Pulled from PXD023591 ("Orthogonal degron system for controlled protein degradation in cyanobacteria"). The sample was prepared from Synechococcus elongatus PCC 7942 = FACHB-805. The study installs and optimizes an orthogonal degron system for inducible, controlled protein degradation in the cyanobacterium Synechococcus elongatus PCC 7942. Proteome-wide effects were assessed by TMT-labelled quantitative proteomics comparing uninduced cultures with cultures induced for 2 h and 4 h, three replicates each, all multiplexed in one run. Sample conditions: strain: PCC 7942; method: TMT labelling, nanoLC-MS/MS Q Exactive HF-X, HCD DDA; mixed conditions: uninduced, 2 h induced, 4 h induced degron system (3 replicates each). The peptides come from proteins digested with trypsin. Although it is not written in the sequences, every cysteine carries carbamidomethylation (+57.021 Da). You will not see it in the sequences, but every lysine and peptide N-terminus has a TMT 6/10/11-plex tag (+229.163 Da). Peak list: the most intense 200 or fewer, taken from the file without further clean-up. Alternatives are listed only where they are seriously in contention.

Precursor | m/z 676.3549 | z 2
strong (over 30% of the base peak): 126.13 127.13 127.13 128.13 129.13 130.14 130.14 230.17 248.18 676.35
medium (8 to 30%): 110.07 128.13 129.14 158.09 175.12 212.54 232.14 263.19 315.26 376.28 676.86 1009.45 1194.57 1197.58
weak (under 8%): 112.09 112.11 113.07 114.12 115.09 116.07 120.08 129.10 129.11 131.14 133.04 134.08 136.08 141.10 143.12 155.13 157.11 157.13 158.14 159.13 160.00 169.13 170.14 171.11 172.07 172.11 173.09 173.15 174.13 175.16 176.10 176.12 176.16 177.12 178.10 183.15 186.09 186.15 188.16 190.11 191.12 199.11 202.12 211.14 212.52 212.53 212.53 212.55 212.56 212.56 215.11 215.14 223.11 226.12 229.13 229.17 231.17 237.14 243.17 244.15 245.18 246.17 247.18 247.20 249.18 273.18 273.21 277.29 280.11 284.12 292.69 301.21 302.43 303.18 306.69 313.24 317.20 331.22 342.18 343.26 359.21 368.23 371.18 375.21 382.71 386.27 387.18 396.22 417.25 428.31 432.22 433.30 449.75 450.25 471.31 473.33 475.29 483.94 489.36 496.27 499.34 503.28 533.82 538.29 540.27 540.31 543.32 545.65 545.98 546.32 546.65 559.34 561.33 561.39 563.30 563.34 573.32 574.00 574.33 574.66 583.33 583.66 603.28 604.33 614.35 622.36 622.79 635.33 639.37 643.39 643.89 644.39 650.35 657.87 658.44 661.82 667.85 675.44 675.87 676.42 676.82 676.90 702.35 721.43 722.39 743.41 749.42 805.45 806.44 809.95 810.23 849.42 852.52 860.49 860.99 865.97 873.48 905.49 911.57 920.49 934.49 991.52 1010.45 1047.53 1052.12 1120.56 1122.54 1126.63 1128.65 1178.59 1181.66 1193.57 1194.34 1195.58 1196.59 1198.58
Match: ICFVGNAEGR, 99%
Modified residues: only the fixed ones
Formula: C55[13C]4H95N16[15N]O17S
Calculated mass: 1350.6917 Da
Precursor error: +2.6 ppm
Intensity explained: 62%
Species: Synechococcus elongatus
Precursor neutral mass: 1350.695 Da
Ions assigned: 175.12: y(1) | 232.14: y(2) | 432.22: y(4) | 603.28: y(6) | 702.35: y(7) | 849.42: y(8) | 1009.45: y(9) | 343.26: b(1) | 503.28: b(2) | 650.35: b(3) | 749.42: b(4) | 806.44: b(5) | 920.49: b(6) | 991.52: b(7) | 1120.56: b(8) | 157.11: y(1)-H2O | 158.09: y(1)-NH3 | 215.11: y(2)-NH3 | 315.26: a(1) | 475.29: a(2) | 622.36: a(3) | 721.43: a(4) | 676.35: prec++ | 342.18: int(VGNA) | 112.09: Imm-R-NH3 | 120.08: Imm-F | 129.11: Imm-R | 133.04: Imm-C(cam) | 230.17: tag ion | 126.13: reporter ion | 127.13: reporter ion | 127.13: reporter ion | 128.13: reporter ion | 128.13: reporter ion | 129.13: reporter ion | 129.14: reporter ion | 130.14: reporter ion | 130.14: reporter ion | 131.14: reporter ion | 176.12: y(1) 13C | 231.17: tag ion 13C | 676.86: prec++ 13C | 1010.45: y(9) 13C